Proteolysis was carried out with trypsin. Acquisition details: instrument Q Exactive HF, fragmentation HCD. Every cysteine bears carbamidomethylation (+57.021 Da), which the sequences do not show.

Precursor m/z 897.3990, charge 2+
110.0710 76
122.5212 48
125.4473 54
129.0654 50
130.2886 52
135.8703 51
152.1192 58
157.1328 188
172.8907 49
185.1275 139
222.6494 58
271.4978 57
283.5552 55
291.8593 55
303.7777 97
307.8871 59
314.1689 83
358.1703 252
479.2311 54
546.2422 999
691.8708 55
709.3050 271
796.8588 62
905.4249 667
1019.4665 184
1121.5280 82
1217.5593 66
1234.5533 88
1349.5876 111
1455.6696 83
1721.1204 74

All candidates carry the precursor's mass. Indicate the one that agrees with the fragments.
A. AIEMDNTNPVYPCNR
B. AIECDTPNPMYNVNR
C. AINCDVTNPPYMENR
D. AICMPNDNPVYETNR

A. The number of matched b and y ions is 8 for A, 2 for B, 1 for C and 1 for D.

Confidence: 99%
Ions assigned: [(157.1328, "a2+"), (185.1275, "b2+"), (314.1689, "b3+"), (546.2422, "y4+"), (709.3050, "y5+"), (905.4249, "y7+"), (1019.4665, "y8+"), (1234.5533, "y10+"), (1349.5876, "y11+")]